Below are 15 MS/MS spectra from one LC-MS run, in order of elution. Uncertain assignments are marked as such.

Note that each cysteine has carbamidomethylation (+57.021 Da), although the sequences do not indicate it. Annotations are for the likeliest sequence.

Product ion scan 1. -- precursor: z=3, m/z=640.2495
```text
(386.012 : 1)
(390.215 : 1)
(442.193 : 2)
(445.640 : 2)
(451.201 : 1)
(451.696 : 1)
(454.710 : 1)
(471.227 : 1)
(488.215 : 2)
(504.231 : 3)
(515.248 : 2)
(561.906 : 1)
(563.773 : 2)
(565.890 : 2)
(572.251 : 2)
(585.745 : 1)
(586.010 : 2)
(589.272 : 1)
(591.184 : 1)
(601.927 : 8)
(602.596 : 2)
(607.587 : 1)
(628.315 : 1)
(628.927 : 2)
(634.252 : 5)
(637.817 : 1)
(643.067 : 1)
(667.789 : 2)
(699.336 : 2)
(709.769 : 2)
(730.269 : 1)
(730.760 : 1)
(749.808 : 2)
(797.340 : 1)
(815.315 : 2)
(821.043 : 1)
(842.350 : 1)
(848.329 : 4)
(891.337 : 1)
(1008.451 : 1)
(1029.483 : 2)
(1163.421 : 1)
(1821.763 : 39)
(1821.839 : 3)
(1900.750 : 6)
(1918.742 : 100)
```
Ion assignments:
m/z 445.640: y5^2
m/z 891.337: y13^2
m/z 699.336: b6
m/z 451.201: b8^2
m/z 1029.483: b9
m/z 515.248: b9^2
m/z 563.773: b10^2
m/z 442.193: b8-H2O^2
m/z 607.587: precursor-H3PO4^3
m/z 634.252: precursor-H2O^3
m/z 1918.742: precursor
Best hit: HSHVHTSDKPY[Phospho]Y[Phospho]CK
Conf.: 90%
Error: -0.2 ppm
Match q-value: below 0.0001
Organism: Homo sapiens
Stretches of unproven order: S2-T6, S7-D8, Y11-K14

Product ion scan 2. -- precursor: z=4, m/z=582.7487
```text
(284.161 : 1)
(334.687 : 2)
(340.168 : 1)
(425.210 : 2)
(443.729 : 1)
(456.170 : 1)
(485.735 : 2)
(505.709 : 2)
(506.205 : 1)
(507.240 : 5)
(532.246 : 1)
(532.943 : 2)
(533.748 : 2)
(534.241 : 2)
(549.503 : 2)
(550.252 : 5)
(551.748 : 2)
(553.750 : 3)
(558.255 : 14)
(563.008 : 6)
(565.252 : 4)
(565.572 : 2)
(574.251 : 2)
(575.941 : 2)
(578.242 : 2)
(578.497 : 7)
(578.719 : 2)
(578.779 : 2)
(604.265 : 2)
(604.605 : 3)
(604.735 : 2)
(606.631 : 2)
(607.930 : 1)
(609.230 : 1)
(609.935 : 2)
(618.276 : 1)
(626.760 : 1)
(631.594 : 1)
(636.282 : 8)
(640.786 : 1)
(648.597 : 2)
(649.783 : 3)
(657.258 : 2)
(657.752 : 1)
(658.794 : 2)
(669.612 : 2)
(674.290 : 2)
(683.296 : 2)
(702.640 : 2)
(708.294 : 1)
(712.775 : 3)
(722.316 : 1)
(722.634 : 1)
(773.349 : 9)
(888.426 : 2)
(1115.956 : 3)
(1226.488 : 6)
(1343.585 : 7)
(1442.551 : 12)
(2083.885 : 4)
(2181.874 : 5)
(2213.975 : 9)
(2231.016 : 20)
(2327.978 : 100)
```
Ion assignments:
m/z 507.240: y5
m/z 636.282: y6
m/z 773.349: y7
m/z 551.748: y10^2
m/z 505.709: b8^2
m/z 1226.488: b10
m/z 657.258: b11^2
m/z 1442.551: b12
m/z 607.930: b15^3
m/z 2181.874: b19
m/z 618.276: y6-H2O
m/z 708.294: y13-H2O^2
m/z 284.161: b5-H3PO4^2
m/z 604.735: b10-H2O^2
m/z 712.775: b12-H2O^2
m/z 2083.885: b19-H3PO4
m/z 558.255: precursor-H3PO4^4
m/z 578.242: precursor-H2O^4
m/z 578.497: precursor-NH3^4
m/z 2327.978: precursor
Best hit: RQRGS[Phospho]ETDTDSEIHESASDK
Conf.: 70%
Alternative assignments: RQRGSET[Phospho]DTDSEIHESASDK 10%; RQRGSETDT[Phospho]DSEIHESASDK 10%
These differ only in where the modification sits.
Organism: Homo sapiens

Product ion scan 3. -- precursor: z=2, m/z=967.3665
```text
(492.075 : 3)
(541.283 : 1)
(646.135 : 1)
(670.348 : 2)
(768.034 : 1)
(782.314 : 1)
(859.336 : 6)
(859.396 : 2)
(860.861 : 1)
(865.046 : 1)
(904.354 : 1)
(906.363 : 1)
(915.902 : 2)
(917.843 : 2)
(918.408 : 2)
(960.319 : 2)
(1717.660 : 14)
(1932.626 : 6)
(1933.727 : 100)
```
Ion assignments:
m/z 541.283: y5
m/z 918.408: y8
m/z 1717.660: y14
m/z 859.336: y14^2
m/z 1933.727: precursor
Best hit: TDPENTDY[Phospho]TM[Oxidation]EHGATR
Conf.: 50%
Alternative assignments: TDPENT[Phospho]DYTM[Oxidation]EHGATR 10%; something unlisted 40%
These differ only in where the modification sits.

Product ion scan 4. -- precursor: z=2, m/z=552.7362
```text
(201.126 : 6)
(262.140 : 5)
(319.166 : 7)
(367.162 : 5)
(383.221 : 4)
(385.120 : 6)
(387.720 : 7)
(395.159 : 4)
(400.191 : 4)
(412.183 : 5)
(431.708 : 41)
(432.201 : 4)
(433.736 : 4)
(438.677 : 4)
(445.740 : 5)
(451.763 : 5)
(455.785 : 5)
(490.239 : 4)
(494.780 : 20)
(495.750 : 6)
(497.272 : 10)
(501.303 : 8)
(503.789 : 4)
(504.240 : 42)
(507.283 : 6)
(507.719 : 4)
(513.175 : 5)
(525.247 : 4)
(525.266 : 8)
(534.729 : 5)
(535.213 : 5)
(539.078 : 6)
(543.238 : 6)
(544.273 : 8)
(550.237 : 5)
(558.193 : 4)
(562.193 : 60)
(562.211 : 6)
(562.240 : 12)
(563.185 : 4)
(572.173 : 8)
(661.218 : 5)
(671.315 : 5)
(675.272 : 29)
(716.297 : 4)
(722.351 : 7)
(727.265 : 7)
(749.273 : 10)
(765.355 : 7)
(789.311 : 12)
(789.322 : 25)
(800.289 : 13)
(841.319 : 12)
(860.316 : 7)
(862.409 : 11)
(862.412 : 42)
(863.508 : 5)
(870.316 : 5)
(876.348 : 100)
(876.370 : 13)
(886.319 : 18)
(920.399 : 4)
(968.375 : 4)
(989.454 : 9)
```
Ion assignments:
m/z 262.140: y2
m/z 319.166: y3
m/z 562.193: y4
m/z 675.272: y5
m/z 789.322: y6
m/z 395.159: y6^2
m/z 876.348: y7
m/z 438.677: y7^2
m/z 412.183: b4-H2O
m/z 525.266: b5-H2O
m/z 201.126: a2
m/z 558.193: internal-SNIY[Phospho]
Best hit: EVSNIY[Phospho]GDK
Conf.: 99%
Error: +3.8 ppm
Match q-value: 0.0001
Organism: Homo sapiens
Stretches of unproven order: E1-V2, D8-K9

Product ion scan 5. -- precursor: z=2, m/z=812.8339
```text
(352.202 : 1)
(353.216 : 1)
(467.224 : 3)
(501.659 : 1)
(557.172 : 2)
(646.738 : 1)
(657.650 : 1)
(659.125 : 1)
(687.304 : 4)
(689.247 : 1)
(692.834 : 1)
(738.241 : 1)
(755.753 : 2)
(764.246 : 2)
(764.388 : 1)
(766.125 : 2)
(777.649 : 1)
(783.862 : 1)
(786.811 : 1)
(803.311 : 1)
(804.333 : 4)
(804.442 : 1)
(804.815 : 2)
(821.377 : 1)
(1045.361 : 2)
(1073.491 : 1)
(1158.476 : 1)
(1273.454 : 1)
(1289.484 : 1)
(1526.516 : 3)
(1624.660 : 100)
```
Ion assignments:
m/z 687.304: y5
m/z 1045.361: y7
m/z 1273.454: y9
m/z 352.202: b3
m/z 467.224: b4
m/z 804.333: precursor-NH3^2
m/z 1624.660: precursor
Best hit: THLDIY[Phospho]DHCQSR
Conf.: 90%
Error: +1.9 ppm
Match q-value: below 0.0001
Organism: Homo sapiens
Stretches of unproven order: T1-L3, Y6-D7, H8-R12

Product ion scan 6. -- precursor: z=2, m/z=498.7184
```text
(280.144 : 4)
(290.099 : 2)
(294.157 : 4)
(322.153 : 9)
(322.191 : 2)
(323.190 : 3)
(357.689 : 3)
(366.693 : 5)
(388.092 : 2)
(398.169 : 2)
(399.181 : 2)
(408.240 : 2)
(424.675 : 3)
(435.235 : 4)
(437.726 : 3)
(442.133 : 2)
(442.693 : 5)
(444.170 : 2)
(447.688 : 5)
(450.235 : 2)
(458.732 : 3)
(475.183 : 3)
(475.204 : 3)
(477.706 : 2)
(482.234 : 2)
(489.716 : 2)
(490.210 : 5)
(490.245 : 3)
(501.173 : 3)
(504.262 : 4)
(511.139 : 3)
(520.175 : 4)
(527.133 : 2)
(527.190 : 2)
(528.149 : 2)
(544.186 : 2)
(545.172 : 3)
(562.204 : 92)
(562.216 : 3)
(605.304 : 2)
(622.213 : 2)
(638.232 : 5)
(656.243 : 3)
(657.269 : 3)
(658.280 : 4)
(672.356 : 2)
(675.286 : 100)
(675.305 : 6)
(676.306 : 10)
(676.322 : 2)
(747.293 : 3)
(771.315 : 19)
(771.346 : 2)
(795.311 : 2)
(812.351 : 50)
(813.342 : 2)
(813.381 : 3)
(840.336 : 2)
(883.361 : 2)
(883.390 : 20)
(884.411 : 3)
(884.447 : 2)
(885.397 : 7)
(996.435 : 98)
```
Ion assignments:
m/z 562.204: y4
m/z 675.286: y5
m/z 812.351: y6
m/z 883.390: y7
m/z 322.153: b3
m/z 435.235: b4
m/z 544.186: y4-H2O
m/z 545.172: y4-NH3
m/z 657.269: y5-H2O
m/z 795.311: y6-NH3
m/z 398.169: y6-NH3^2
m/z 504.262: b5-H2O
m/z 747.293: b6-H2O
m/z 294.157: a3
m/z 489.716: precursor-H2O^2
m/z 490.210: precursor-NH3^2
m/z 996.435: precursor
m/z 322.191: internal-AHL
m/z 388.092: internal-SY[Phospho]G
m/z 501.173: internal-LSY[Phospho]G
Best hit: [Acetyl]-AAHLSY[Phospho]GR
Conf.: 90%
Error: -0.3 ppm
Organism: Homo sapiens
Stretches of unproven order: S5-R8

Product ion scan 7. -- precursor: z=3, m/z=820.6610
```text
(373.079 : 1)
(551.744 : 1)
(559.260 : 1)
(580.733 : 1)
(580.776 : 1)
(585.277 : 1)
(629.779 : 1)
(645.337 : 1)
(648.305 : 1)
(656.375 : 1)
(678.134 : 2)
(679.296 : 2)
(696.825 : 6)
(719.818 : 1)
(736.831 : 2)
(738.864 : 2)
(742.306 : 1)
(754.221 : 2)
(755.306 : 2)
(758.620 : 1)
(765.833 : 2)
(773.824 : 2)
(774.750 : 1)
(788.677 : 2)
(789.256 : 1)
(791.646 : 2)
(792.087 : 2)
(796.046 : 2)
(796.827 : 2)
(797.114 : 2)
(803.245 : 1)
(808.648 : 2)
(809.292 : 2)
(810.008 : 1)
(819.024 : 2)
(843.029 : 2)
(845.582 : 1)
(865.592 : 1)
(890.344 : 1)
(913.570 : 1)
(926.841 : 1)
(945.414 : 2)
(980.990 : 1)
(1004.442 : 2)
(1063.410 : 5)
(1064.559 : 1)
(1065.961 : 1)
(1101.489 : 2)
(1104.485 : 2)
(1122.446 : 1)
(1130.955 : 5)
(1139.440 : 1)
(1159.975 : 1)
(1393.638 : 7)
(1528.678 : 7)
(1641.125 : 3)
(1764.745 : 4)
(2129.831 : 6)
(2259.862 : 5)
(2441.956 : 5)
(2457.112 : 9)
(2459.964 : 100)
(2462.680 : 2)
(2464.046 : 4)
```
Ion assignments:
m/z 585.277: y10^2
m/z 1528.678: y13
m/z 2259.862: y18
m/z 803.245: b6
m/z 2459.964: precursor
Best hit: AEEY[Phospho]TEETEEREESTTGFDK
Conf.: 55%
Alternative assignments: something unlisted 45%

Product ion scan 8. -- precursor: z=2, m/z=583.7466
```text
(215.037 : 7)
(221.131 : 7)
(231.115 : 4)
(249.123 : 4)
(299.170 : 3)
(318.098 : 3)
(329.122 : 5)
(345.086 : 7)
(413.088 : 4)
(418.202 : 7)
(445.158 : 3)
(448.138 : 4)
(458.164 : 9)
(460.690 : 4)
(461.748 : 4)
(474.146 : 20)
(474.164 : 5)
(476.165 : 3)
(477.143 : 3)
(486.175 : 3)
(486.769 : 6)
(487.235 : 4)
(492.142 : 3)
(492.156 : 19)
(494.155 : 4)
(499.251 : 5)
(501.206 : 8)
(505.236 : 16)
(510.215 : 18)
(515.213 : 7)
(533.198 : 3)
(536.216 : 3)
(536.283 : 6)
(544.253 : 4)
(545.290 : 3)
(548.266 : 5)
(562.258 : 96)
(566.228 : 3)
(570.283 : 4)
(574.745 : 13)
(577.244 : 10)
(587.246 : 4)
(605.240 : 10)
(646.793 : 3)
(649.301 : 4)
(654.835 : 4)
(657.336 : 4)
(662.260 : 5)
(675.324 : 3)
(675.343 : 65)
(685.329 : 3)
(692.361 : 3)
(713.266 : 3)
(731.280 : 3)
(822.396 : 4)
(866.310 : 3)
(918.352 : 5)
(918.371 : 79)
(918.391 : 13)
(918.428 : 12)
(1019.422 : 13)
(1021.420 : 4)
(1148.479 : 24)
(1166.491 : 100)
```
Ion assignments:
m/z 418.202: y3
m/z 505.236: y4
m/z 562.258: y5
m/z 675.343: y6
m/z 918.371: y7
m/z 1019.422: y8
m/z 510.215: y8^2
m/z 249.123: b2
m/z 492.156: b3
m/z 605.240: b4
m/z 662.260: b5
m/z 544.253: y5-H2O
m/z 657.336: y6-H2O
m/z 501.206: y8-H2O^2
m/z 231.115: b2-H2O
m/z 474.146: b3-H2O
m/z 731.280: b6-H2O
m/z 221.131: a2
m/z 577.244: a4
m/z 574.745: precursor-H2O^2
m/z 1166.491: precursor
m/z 345.086: internal-TY[Phospho]
Best hit: FTY[Phospho]LGSQDR
Conf.: 99%
Error: -1.6 ppm
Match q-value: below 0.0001
Organism: Homo sapiens
Stretches of unproven order: Q7-R9

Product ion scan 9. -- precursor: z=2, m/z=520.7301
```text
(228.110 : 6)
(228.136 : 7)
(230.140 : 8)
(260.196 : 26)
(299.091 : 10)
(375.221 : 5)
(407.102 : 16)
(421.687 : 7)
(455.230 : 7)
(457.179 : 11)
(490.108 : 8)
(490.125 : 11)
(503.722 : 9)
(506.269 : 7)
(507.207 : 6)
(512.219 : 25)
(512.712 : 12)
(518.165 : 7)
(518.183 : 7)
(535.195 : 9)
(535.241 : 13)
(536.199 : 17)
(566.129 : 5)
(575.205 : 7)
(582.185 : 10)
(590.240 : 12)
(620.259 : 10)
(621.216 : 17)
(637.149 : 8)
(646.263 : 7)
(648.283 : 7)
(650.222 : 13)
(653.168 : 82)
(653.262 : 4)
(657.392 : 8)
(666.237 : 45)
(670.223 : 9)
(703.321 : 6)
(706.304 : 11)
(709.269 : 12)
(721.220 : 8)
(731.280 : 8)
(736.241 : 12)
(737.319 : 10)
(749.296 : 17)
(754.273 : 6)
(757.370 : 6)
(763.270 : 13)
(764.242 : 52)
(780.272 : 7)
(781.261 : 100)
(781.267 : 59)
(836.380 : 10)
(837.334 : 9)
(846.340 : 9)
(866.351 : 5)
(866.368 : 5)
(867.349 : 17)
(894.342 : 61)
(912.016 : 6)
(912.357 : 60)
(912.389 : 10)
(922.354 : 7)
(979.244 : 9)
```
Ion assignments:
m/z 260.196: y2
m/z 375.221: y3
m/z 506.269: y4
m/z 749.296: y5
m/z 912.357: y6
m/z 535.195: b3
m/z 666.237: b4
m/z 781.261: b5
m/z 894.342: b6
m/z 731.280: y5-H2O
m/z 518.165: b3-NH3
m/z 764.242: b5-NH3
m/z 507.207: a3
m/z 866.351: a6
m/z 512.219: precursor-NH3^2
m/z 407.102: internal-YY[Phospho]
m/z 490.108: internal-Y[Phospho]MD
m/z 653.168: internal-YY[Phospho]MD
Best hit: KYY[Phospho]MDLK
Conf.: 99%
Error: +0.6 ppm
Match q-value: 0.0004
Organism: Homo sapiens
Stretches of unproven order: none

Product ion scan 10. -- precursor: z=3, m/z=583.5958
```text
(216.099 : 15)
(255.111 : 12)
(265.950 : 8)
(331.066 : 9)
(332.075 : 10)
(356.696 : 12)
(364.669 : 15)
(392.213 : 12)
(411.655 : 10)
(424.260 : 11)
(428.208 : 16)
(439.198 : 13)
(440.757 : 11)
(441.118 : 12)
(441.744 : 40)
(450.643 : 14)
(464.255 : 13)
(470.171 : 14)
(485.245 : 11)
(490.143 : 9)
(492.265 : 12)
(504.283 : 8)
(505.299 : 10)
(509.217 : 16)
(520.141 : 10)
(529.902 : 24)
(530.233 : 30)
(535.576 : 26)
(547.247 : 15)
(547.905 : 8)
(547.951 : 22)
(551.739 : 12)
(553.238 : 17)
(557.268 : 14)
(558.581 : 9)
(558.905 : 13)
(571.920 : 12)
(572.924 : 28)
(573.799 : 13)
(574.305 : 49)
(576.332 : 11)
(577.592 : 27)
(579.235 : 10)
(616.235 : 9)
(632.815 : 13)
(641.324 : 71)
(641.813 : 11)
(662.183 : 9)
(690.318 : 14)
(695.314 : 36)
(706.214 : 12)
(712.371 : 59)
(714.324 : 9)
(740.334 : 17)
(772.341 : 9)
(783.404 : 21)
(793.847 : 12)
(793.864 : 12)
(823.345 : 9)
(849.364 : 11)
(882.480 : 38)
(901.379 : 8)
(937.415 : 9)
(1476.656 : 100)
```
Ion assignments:
m/z 504.283: y4
m/z 712.371: y6
m/z 356.696: y6^2
m/z 783.404: y7
m/z 392.213: y7^2
m/z 882.480: y8
m/z 441.744: y8^2
m/z 492.265: y9^2
m/z 573.799: y10^2
m/z 695.314: y11^2
m/z 1476.656: y12
m/z 535.576: y13^3
m/z 793.847: y13-H2O^2
m/z 255.111: b3-H2O
m/z 577.592: precursor-H2O^3
Best hit: GSQSY[Phospho]YTVAHAISER
Conf.: 90%
Alternative assignments: GSQSYY[Phospho]TVAHAISER 5%
These differ only in where the modification sits.
Error: +5.1 ppm
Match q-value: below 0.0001
Organism: Homo sapiens
Stretches of unproven order: G1-S2, H10-A11, I12-R15

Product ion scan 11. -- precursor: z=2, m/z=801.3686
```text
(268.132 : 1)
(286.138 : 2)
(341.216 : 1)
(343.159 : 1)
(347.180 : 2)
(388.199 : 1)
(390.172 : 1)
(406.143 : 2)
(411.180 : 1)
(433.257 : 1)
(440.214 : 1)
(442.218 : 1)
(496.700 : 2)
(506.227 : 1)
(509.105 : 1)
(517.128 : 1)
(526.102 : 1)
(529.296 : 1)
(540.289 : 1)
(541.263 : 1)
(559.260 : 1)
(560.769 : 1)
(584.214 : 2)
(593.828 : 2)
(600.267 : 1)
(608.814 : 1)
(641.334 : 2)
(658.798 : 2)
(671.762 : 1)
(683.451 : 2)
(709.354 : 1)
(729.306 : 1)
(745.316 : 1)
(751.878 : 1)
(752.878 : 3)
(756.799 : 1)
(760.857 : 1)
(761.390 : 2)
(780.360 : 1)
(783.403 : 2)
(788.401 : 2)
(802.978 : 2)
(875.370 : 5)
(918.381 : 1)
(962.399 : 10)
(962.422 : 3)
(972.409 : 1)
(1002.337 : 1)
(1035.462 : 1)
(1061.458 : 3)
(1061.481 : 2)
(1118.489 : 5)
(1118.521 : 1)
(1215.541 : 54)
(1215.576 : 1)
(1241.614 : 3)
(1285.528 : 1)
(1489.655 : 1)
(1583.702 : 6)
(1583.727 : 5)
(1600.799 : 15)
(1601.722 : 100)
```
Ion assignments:
m/z 875.370: y7
m/z 962.399: y8
m/z 1061.458: y9
m/z 1118.489: y10
m/z 1215.541: y11
m/z 658.798: y12^2
m/z 286.138: b3
m/z 541.263: b6
m/z 1285.528: b12
m/z 268.132: b3-H2O
m/z 709.354: b8-H2O
m/z 1601.722: precursor
m/z 584.214: internal-PGVSY[Phospho]
Best hit: LGDTPGVSY[Phospho]SDIAAR
Conf.: 95%
Error: +5.8 ppm
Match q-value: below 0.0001
Organism: Homo sapiens
Stretches of unproven order: L1-D3, Y9-I12, A13-R15

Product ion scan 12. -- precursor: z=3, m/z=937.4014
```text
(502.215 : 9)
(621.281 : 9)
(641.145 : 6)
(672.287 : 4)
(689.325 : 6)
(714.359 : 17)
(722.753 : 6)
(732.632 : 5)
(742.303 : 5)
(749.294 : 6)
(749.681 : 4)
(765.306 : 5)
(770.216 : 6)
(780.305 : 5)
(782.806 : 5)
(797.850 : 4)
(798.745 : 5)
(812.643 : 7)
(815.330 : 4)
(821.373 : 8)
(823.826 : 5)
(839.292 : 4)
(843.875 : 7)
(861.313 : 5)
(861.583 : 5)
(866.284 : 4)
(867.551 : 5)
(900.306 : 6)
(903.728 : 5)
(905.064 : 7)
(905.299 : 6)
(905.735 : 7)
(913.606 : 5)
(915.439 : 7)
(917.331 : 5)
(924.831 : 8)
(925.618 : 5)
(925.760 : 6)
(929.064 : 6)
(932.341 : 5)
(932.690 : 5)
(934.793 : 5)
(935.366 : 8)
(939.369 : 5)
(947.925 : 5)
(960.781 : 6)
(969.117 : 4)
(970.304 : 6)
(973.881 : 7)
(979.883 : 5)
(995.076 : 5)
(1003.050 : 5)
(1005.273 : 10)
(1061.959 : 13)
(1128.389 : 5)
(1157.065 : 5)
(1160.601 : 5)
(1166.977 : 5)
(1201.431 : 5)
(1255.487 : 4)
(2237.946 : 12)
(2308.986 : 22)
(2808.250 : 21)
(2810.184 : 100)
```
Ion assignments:
m/z 947.925: y16^2
m/z 1061.959: y20^2
m/z 2237.946: y21
m/z 2308.986: y22
m/z 502.215: b5
m/z 2810.184: precursor
Best hit: TEEAAADGGGGMQNEPLTPGY[Phospho]HGFPAR
Conf.: 55%
Alternative assignments: something unlisted 45%

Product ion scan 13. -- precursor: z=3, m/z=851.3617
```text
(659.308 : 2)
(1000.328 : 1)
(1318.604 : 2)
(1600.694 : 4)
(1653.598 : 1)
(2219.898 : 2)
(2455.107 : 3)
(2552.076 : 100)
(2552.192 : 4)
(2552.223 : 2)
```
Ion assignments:
m/z 2219.898: b19
m/z 659.308: b12-H3PO4^2
m/z 2552.076: precursor
Best hit: DIQRPDSEHGLS[Phospho]PDSENFDWK
Conf.: 40%
Alternative assignments: DIQRPDS[Phospho]EHGLSPDSENFDWK 10%; DIQRPDSEHGLSPDS[Phospho]ENFDWK 10%; something unlisted 40%
These differ only in where the modification sits.

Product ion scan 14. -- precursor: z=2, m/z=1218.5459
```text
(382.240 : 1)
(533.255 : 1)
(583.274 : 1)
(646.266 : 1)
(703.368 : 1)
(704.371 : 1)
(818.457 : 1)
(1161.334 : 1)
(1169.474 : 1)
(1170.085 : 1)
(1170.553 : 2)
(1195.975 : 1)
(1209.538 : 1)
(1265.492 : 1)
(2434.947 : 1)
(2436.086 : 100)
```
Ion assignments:
m/z 533.255: y5
m/z 703.368: y7
m/z 583.274: b5
m/z 1209.538: precursor-H2O^2
m/z 2436.086: precursor
Best hit: [Gln->pyro-Glu]-QKEDVEVVGGS[Phospho]DGEGAIGLSSDPK
Conf.: 55%
Alternative assignments: something unlisted 45%

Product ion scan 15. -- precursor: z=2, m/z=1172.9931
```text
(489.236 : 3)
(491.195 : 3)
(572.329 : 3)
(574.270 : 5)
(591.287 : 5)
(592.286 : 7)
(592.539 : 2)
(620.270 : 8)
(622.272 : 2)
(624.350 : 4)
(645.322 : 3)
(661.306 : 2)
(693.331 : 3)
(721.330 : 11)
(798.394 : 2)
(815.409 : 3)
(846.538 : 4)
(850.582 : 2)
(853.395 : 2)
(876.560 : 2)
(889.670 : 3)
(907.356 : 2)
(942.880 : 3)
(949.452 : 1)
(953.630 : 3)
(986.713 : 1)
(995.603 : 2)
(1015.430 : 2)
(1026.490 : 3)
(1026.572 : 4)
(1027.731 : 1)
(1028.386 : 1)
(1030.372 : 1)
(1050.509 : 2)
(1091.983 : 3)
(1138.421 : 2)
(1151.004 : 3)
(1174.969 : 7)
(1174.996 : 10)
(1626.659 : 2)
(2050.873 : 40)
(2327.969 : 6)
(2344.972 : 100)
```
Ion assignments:
m/z 491.195: y3
m/z 661.306: y5
m/z 907.356: y7
m/z 2050.873: y17
m/z 620.270: b5
m/z 721.330: b6
m/z 592.286: a5
m/z 693.331: a6
m/z 2344.972: precursor
Best hit: YMPDLTPQYVDDMDGLY[Phospho]TK
Conf.: 75%
Alternative assignments: YMPDLTPQYVDDMDGLYT[Phospho]K 15%
These differ only in where the modification sits.
Organism: Homo sapiens

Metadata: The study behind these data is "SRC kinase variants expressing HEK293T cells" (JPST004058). The sample was prepared from Homo sapiens. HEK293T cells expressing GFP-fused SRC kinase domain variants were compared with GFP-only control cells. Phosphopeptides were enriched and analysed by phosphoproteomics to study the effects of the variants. Recorded for this sample: strain: HEK293T; material: cell lysate; extract: TiO2 phosphopeptide enrichment. enzyme=trypsin.